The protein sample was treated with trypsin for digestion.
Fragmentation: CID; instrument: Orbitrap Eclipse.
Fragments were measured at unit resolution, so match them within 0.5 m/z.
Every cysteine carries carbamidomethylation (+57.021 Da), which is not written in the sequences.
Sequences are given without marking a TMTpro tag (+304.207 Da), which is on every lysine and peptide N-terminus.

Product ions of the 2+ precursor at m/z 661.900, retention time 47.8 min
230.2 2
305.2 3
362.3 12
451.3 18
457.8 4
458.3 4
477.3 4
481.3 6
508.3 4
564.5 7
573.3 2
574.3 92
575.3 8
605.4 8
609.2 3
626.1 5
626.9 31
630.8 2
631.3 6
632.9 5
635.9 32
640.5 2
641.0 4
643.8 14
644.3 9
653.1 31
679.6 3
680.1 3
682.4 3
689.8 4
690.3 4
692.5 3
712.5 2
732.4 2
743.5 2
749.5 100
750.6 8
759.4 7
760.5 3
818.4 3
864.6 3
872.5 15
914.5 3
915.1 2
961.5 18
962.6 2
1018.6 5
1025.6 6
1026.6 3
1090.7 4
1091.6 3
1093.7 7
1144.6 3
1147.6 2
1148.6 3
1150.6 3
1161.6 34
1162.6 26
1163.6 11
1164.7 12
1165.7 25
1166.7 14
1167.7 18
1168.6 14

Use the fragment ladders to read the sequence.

Precursor m/z 661.900, charge 2+, neutral mass 1321.785 Da.

The y series is read from the C-terminus and starts from water plus a proton (19.018):
y1 451.3: +432.3 = K(+304.21)
y2 564.5: +113.2 = L/I
y3 692.5: +128.0 = Q
y4 749.5: +57.0 = G
y5 864.6: +115.1 = D
y6 961.5: +96.9 = P
Delta (MH+ - last y): 361.3 = G with the terminal +304.21

b ions: N-terminus first, starting mass one proton (1.007):
b1 362.3: +361.3 = G with the terminal +304.21
b3 574.3: +212.0 = possibly D + P, or L/I + V (order not shown)
b4 631.3: +57.0 = G
b5 759.4: +128.1 = Q
b6 872.5: +113.1 = L/I
Final b -> MH+ less water: 432.3 = K(+304.21)

So the match is GPDGQLK, and its mass works out to 1321.785 Da. The masses do not tell L from I, so that choice is not read from the ladders.

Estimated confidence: high
Assignments:
  451.3 y1
  564.5 y2
  692.5 y3
  749.5 y4
  864.6 y5
  961.5 y6
  481.3 y6++
  362.3 b1
  574.3 b3
  631.3 b4
  759.4 b5
  872.5 b6
  653.1 prec-H2O++
  575.3 b3 13C
  750.6 y4 13C
  760.5 b5 13C
  962.6 y6 13C